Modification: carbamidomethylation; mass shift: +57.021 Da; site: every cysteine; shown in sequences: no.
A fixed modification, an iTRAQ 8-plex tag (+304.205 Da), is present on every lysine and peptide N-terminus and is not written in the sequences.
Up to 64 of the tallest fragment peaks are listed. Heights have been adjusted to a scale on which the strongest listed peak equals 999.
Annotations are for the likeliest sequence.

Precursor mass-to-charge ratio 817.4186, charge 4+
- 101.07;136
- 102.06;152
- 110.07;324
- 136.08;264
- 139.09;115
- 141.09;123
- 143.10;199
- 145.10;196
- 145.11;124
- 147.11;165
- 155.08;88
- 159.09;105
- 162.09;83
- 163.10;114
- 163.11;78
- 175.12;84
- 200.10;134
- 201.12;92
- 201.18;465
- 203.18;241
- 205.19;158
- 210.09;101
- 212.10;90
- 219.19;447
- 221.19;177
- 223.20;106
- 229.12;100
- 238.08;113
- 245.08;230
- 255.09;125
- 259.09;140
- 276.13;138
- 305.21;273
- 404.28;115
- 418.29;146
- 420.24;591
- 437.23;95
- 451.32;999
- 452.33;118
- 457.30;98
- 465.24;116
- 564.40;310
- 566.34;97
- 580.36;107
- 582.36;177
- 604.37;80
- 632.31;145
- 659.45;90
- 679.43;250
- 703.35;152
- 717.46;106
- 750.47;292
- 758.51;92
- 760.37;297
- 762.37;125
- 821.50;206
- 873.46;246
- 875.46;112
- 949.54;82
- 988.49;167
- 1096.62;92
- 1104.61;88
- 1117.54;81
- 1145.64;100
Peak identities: 101.07 = imm Q; 102.06 = imm E; 420.24 = b1; 451.32 = y1; 564.40 = y2; 632.31 = b3; 703.35 = b4; 750.47 = y4; 760.37 = b5; 821.50 = y5; 873.46 = b6; 949.54 = y6; 988.49 = b7; 1096.62 = y7; 1117.54 = b8
Candidate sequences: {"DPDAGIDEAQVEQDAQALFQAGELK": "99%"}
Modifications: only the fixed ones
Theoretical neutral mass: 3265.6564 Da
Matched intensity: 35%
Bonds covered: 13 of 24
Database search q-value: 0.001
From protein: Annexin A5 (ANXA5, P08758)
Position in protein: 162-186
Taxon: Homo sapiens
Precursor neutral mass: 3265.645 Da
Order not shown by the fragments: P2-D3, A9-L18, G22-E23

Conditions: The sample was obtained from Homo sapiens. The peptides result from digestion with trypsin. Data acquired on Q Exactive.